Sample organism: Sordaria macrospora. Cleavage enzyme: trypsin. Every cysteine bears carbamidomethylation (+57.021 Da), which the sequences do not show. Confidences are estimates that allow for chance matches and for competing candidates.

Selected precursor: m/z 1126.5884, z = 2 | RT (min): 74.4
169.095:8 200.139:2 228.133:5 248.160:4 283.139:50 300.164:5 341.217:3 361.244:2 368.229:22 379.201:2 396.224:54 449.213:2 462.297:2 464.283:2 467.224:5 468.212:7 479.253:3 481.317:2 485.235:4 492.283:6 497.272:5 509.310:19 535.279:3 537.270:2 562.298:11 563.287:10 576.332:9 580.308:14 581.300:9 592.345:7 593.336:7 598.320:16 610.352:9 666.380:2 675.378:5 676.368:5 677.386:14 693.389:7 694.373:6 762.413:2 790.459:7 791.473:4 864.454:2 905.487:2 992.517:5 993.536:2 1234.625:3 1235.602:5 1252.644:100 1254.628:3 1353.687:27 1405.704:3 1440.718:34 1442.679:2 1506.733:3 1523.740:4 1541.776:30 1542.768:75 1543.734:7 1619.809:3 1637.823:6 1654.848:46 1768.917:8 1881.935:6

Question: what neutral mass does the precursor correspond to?
By the relation M = (m/z − 1.00728) × 2, M is 2251.162 Da.

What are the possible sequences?
TTPANIITSTPYSDLTNTLTK
Confidence: almost certain
Next best: none found

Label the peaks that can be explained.
| m/z | ion |
|---|---|
| 169.095 | int PA |
| 200.139 | int NI-28 |
| 228.133 | int NI |
| 248.160 | y2 |
| 283.139 | int PAN |
| 341.217 | int NII |
| 361.244 | y3 |
| 396.224 | int PANI |
| 462.297 | y4 |
| 467.224 | b5-18 |
| 468.212 | b5-17 |
| 485.235 | b5 |
| 509.310 | int PANII |
| 576.332 | y5 |
| 580.308 | b6-18 |
| 581.300 | b6-17 |
| 598.320 | b6 |
| 610.352 | int PANIIT |
| 677.386 | y6 |
| 693.389 | b7-18 |
| 694.373 | b7-17 |
| 790.459 | y7 |
| 905.487 | y8 |
| 992.517 | y9 |
| 1234.625 | y11-18 |
| 1235.602 | y11-17 |
| 1252.644 | y11 |
| 1353.687 | y12 |
| 1440.718 | y13 |
| 1523.740 | y14-18 |
| 1541.776 | y14 |
| 1637.823 | y15-17 |
| 1654.848 | y15 |